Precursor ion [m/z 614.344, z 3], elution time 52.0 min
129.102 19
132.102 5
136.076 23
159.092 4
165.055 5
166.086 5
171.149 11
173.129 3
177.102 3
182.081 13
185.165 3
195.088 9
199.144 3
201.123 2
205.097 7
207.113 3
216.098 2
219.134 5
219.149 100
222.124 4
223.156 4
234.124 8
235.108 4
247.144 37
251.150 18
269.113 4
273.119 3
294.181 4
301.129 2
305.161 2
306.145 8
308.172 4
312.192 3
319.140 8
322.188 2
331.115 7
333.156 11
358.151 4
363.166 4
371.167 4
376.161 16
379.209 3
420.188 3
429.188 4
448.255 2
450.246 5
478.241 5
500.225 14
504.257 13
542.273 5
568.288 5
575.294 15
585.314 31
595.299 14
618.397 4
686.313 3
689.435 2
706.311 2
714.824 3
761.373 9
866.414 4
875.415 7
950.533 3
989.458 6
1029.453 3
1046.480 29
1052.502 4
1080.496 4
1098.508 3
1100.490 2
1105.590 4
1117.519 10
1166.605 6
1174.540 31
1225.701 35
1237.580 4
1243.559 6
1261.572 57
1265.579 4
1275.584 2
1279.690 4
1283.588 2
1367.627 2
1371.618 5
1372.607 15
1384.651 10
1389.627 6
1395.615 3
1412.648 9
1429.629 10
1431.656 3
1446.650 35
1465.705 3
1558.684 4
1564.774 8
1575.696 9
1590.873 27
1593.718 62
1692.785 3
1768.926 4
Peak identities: {"950.533": "y8", "1166.605": "y10 +SE", "1279.690": "y11 +I", "1590.873": "y14 +PTI", "251.150": "b2 +IH", "129.102": "y1-H2O", "575.294": "y10-NH3²⁺", "223.156": "a2"}
Candidate sequences:
  IHPTIISESFQKALEK	90%
PTMs: none
Molecular formula: C84H137N21O25
Monoisotopic mass: 1840.0094 Da
Matched intensity: 10%
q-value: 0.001
Protein: T-complex protein 1 subunit delta (CCT4, P50991)
Residues: 128-143
Taxon: Homo sapiens
Residues whose order the peaks leave open: I1-H2, P3-I5, S7-E8, S9-K16
Likely interfering peptide: FVFGQSGAGNNWAKGHY/3 at m/z 613.96, with y1 182.081, b2 247.144, y2 319.140, y3 376.161, y4 504.257, y6 761.373, y7 875.415, y8 989.458, y9 1046.480, y10 1117.519, y11 1174.540, y12 1261.572, b12 1265.579, y13 1389.627, y14 1446.650, y15 1593.718, y16 1692.785

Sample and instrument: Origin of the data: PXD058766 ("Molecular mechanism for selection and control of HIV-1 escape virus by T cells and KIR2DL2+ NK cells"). Organisms in this study: Homo sapiens and Human immunodeficiency virus 1. The sample: strain: CD4.221-C*12:02; material: B lymphoblastoid cells; treatment: HIV-1 NL4-3 PolV472A infection; genotype: virus Pol V472A mutant; time: 3 days post infection; extract: HLA class I peptides (W6/32 immunoprecipitation); fraction: odd fraction pool. No enzymatic digestion preceded the measurement of these peptides. The measurements were made on Q Exactive HF.